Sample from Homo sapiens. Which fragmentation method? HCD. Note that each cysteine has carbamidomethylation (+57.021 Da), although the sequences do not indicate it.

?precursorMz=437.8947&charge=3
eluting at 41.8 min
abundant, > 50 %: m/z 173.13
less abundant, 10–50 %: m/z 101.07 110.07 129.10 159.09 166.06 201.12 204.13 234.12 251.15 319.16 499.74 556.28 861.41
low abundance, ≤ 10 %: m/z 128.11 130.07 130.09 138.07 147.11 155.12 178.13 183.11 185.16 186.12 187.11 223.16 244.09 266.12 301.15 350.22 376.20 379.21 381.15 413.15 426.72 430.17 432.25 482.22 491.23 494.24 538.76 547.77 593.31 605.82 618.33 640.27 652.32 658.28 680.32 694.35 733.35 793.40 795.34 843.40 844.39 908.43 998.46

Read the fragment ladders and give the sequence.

A precursor at m/z 437.8947 with charge 3+ means a neutral mass of 1310.662 Da.

y ions read from the C-terminal end; the starting point is water plus a proton (19.018):
y1 147.11: +128.09 = K
y2 204.13: +57.02 = G
y3 319.16: +115.03 = a mass that would fit D
y4 432.25: +113.09 = L/I
y5 618.33: +186.08 = W
y6 733.35: +115.02 = D
y7 861.41: +128.06 = Q
y8 998.46: +137.05 = H
Final y -> MH+: 313.21 = a gap, left open

Reading from the N-terminal end, the b series starts at a proton (1.007):
b2 201.12: +200.11 = a gap consistent with L/I + S, or T + V
b ion 694.35: +493.23 = a gap, left open

Across the two ladders, b 201.12 to the complement of y 998.46: 113.10 = L/I

Partial sequence: (200.11 Da)LHQDWL(115.03 Da)GK. Leu and Ile weigh the same, so both are written L.

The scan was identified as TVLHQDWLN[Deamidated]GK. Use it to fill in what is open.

- TV: calculated 200.116, observed 200.11
- N[Deamidated]: calculated 115.027, observed 115.03
The whole peptide comes to 1310.662 Da, against 1310.662 measured.

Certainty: 99%
Fragment ions:
ion	m/z
immonium Q	101.07
immonium H	110.07
y1-H2O	129.10
y1-NH3	130.09
y1	147.11
immonium W	159.09
a2	173.13
b2-H2O	183.11
y2-H2O	186.12
y2-NH3	187.11
b2	201.12
y2	204.13
internal LH-CO	223.16
internal QD	244.09
internal LH	251.15
internal HQ	266.12
y5-NH3^2+	301.15
y3	319.16
internal VLH	350.22
internal LHQ	379.21
internal HQD	381.15
internal QDW	430.17
y4	432.25
y8-NH3^2+	491.23
internal LHQD	494.24
y8^2+	499.74
y9-NH3^2+	547.77
y9^2+	556.28
y10^2+	605.82
y5	618.33
b6	694.35
y6	733.35
y7-H2O	843.40
y7-NH3	844.39
y7	861.41
y8	998.46